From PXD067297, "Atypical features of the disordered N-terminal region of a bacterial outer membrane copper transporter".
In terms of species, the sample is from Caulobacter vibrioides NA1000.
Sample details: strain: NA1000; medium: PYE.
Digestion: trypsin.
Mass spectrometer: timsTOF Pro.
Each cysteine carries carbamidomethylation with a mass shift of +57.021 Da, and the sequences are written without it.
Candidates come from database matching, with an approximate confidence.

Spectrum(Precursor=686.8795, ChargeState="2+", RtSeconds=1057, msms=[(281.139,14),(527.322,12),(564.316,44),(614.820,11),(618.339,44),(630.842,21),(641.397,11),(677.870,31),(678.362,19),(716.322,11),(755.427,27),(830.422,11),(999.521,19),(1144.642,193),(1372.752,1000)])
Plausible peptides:
#1 LDKGLIDESARR [90%]
Theoretical neutral mass: 1371.7470 Da; Share of listed intensity explained: 95%; Bond coverage: 3 of 11; Taxon: Caulobacter vibrioides; Neutral mass: 1371.744 Da
Peak labels: 527.322 b5, 564.316 y10-NH3 2+, 618.339 y5, 677.870 parent-H2O 2+, 678.362 parent-NH3 2+, 716.322 y6-NH3, 755.427 b7, 999.521 y9-NH3, 1144.642 y10, 1372.752 parent